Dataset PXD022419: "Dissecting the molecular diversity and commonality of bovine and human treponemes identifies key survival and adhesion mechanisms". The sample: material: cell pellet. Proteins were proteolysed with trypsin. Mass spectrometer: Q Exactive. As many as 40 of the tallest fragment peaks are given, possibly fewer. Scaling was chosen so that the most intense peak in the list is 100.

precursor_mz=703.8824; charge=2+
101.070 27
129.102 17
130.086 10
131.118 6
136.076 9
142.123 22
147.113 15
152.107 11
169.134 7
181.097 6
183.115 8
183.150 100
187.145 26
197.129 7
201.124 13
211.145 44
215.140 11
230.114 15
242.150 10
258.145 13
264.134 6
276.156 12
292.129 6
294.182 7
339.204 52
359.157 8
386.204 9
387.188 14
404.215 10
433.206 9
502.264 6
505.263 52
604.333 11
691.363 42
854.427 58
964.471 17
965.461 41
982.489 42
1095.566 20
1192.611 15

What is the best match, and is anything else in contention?
LTPLQYSVTQEK (confidence 99%)

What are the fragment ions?
101.070 Q immonium, 129.102 y1-H2O+, 130.086 y1-NH3+, 136.076 Y immonium, 147.113 y1+, 183.115 int(VT-H2O), 183.150 int(PL-CO), 187.145 a2+, 197.129 b2-H2O+, 201.124 int(VT), 211.145 int(PL), 215.140 b2+, 230.114 int(TQ), 242.150 int(LQ), 258.145 y2-H2O+, 264.134 int(QY-CO), 276.156 y2+, 292.129 int(QY), 294.182 b3-H2O+, 339.204 int(PLQ), 359.157 int(TQE), 386.204 y3-H2O+, 387.188 y3-NH3+, 404.215 y3+, 502.264 int(PLQY), 505.263 y4+, 604.333 y5+, 691.363 y6+, 854.427 y7+, 964.471 y8-H2O+, 965.461 y8-NH3+, 982.489 y8+, 1095.566 y9+

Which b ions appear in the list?
b2.

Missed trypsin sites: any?
No, none.

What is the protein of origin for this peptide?
Multifunctional fusion protein (msrB, A0AA87NRN5, Treponema medium), residues 228 to 239.